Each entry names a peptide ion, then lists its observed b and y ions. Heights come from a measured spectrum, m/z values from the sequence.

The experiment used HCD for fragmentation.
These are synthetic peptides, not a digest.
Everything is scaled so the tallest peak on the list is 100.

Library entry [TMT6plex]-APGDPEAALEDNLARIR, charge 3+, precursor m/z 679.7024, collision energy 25
175.119, 17% = y1;
288.203, 3% = y2;
301.207, 39% = b1;
314.716, 1% = y5^2;
371.738, 86% = y6^2;
429.251, 16% = y7^2;
455.282, 1% = b3;
515.341, 1% = y4;
550.315, 2% = y9^2;
570.308, 100% = b4;
585.833, 2% = y10^2;
621.352, 19% = y11^2;
734.399, 95% = y13^2;
742.468, 3% = y6;
796.404, 4% = b6;
867.441, 1% = b7;
868.950, 17% = y16^2;
875.452, 3% = b15^2;
931.994, 5% = b16^2;
938.478, 3% = b8

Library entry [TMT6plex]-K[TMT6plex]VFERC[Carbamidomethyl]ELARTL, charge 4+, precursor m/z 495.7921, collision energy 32
132.102, 25% = y1;
233.150, 25% = y2;
294.218, 40% = b1^2;
343.752, 36% = b2^2;
373.574, 52% = b5^3;
389.251, 11% = y3;
417.286, 40% = b3^2;
426.918, 12% = b6^3;
460.288, 100% = y4;
469.932, 70% = b7^3;
481.807, 93% = b4^2;
507.627, 37% = b8^3;
509.777, 37% = y8^2;
531.306, 47% = b9^3;
559.858, 15% = b5^2;
573.372, 85% = y5;
647.832, 23% = y10^2;
697.366, 23% = y11^2;
702.414, 23% = y6;
796.455, 7% = b9^2;
862.445, 21% = y7

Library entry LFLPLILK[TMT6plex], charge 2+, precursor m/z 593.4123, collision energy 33
261.160, 71% = b2;
374.244, 5% = b3;
376.276, 50% = y1;
406.794, 43% = y5^2;
463.336, 11% = y6^2;
471.297, 5% = b4;
489.360, 78% = y2;
584.381, 4% = b5;
602.444, 73% = y3;
715.528, 20% = y4;
812.581, 100% = y5;
925.665, 5% = y6

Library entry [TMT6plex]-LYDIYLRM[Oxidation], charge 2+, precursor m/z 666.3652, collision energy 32
166.053, 7% = y1;
322.154, 1% = y2;
343.254, 22% = b1;
506.318, 7% = b2;
583.842, 36% = b7^2;
598.302, 2% = y4;
621.345, 100% = b3;
711.386, 23% = y5;
734.429, 35% = b4;
826.413, 4% = y6;
897.492, 38% = b5;
989.476, 9% = y7;
1010.576, 21% = b6

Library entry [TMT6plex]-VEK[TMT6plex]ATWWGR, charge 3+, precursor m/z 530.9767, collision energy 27
175.119, 54% = y1;
232.140, 7% = y2;
329.239, 18% = b1;
408.273, 15% = b3^2;
418.220, 5% = y3;
443.792, 17% = b4^2;
458.281, 11% = b2;
494.316, 52% = b5^2;
567.325, 28% = y7^2;
587.355, 100% = b6^2;
604.299, 7% = y4;
631.846, 36% = y8^2;
680.395, 52% = b7^2;
705.347, 6% = y5;
708.906, 72% = b8^2;
776.384, 6% = y6

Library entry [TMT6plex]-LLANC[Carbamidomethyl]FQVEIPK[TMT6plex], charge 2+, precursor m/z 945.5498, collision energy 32
343.254, 20% = b1;
376.276, 7% = y1;
456.338, 19% = b2;
473.328, 100% = y2;
527.375, 13% = b3;
586.413, 14% = y3;
641.418, 9% = b4;
715.455, 12% = y4;
801.449, 10% = b5;
814.524, 8% = y5;
942.582, 5% = y6;
948.517, 9% = b6;
1076.576, 17% = b7;
1089.651, 4% = y7;
1175.644, 12% = b8;
1249.681, 3% = y8;
1304.687, 31% = b9;
1363.724, 4% = y9;
1417.771, 23% = b10;
1434.761, 5% = y10;
1547.845, 4% = y11

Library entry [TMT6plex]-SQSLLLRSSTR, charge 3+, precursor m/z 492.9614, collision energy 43
175.119, 68% = y1;
276.167, 7% = y2;
303.670, 2% = y5^2;
317.202, 18% = b1;
360.212, 4% = y6^2;
363.199, 8% = y3;
416.754, 5% = y7^2;
445.261, 48% = b2;
450.231, 39% = y4;
473.296, 4% = y8^2;
516.812, 7% = y9^2;
532.293, 100% = b3;
580.841, 6% = y10^2;
601.359, 4% = b9^2;
606.332, 3% = y5;
645.377, 54% = b4;
651.883, 10% = b10^2;
758.461, 24% = b5

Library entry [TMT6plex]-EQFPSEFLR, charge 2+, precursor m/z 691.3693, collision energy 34
175.119, 100% = y1;
288.203, 41% = y2;
359.213, 45% = b1;
435.271, 38% = y3;
487.271, 38% = b2;
634.340, 66% = b3;
748.399, 46% = y6;
895.467, 18% = y7;
947.467, 63% = b6;
1023.526, 29% = y8;
1094.536, 32% = b7;
1207.620, 21% = b8

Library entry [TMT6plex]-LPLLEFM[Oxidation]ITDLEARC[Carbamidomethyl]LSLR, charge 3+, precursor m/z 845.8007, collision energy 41
175.119, 51% = y1;
288.203, 6% = y2;
343.254, 100% = b1;
375.235, 9% = y3;
402.729, 2% = y6^2;
438.248, 27% = y7^2;
440.307, 10% = b2;
488.319, 8% = y4;
502.769, 2% = y8^2;
553.391, 38% = b3;
559.311, 38% = y9^2;
616.824, 11% = y10^2;
648.350, 16% = y5;
666.475, 27% = b4;
667.348, 3% = y11^2;
723.890, 4% = y12^2;
795.518, 38% = b5;
804.451, 1% = y6;
875.488, 4% = y7;
942.586, 9% = b6;
1117.615, 6% = y9;
1232.642, 2% = y10;
1333.689, 1% = y11;
1446.773, 1% = y12

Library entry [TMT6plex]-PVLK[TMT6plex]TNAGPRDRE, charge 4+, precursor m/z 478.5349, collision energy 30
148.060, 8% = y1;
304.162, 42% = y2;
426.291, 25% = b2;
448.820, 100% = b4^2;
457.726, 8% = y8^2;
495.949, 8% = y11^3;
499.344, 33% = b5^2;
528.972, 17% = y12^3;
536.659, 75% = b11^3;
556.366, 58% = b6^2;
591.884, 17% = b7^2;
620.395, 17% = b8^2

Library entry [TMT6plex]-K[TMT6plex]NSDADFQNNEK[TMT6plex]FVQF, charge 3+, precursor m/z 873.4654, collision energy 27
166.086, 3% = y1;
294.145, 20% = y2;
294.218, 2% = b1^2;
351.239, 2% = b2^2;
393.213, 3% = y3;
394.755, 2% = b3^2;
452.269, 60% = b4^2;
487.787, 7% = b5^2;
540.282, 2% = y4;
545.301, 100% = b6^2;
587.428, 2% = b1;
618.835, 22% = b7^2;
627.838, 2% = y8^2;
682.864, 44% = b8^2;
691.867, 2% = y9^2;
739.886, 22% = b9^2;
796.907, 14% = b10^2;
861.428, 18% = b11^2;
897.540, 11% = y5;
903.530, 4% = b4;
974.567, 2% = b5;
1026.582, 5% = y6;
1040.057, 9% = b12^2;
1089.594, 8% = b6;
1113.592, 12% = b13^2;
1140.625, 7% = y7;
1163.126, 19% = b14^2;
1236.662, 5% = b7;
1254.668, 8% = y8;
1364.721, 3% = b8;
1382.727, 2% = y9;
1529.795, 3% = y10

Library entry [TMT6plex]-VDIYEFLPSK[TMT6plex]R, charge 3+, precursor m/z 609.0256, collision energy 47
175.119, 30% = y1;
329.239, 16% = b1;
358.734, 8% = y4^2;
415.276, 4% = y5^2;
444.266, 100% = b2;
488.811, 5% = y6^2;
557.350, 58% = b3;
619.409, 3% = y3;
634.864, 4% = y8^2;
691.406, 5% = y9^2;
716.462, 27% = y4;
720.413, 40% = b4;
829.546, 4% = y5;
849.456, 45% = b5;
976.614, 8% = y6;
996.524, 8% = b6;
1105.657, 4% = y7;
1109.608, 3% = b7;
1268.720, 6% = y8;
1496.831, 3% = y10

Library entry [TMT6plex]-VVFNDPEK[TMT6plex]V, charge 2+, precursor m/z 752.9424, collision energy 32
329.239, 51% = b1;
428.307, 31% = b2;
475.344, 15% = y2;
575.375, 9% = b3;
604.387, 2% = y3;
689.418, 6% = b4;
694.403, 11% = b8^2;
701.440, 100% = y4;
804.445, 60% = b5;
816.466, 4% = y5;
930.509, 5% = y6;
1030.541, 3% = b7;
1077.578, 7% = y7;
1176.646, 8% = y8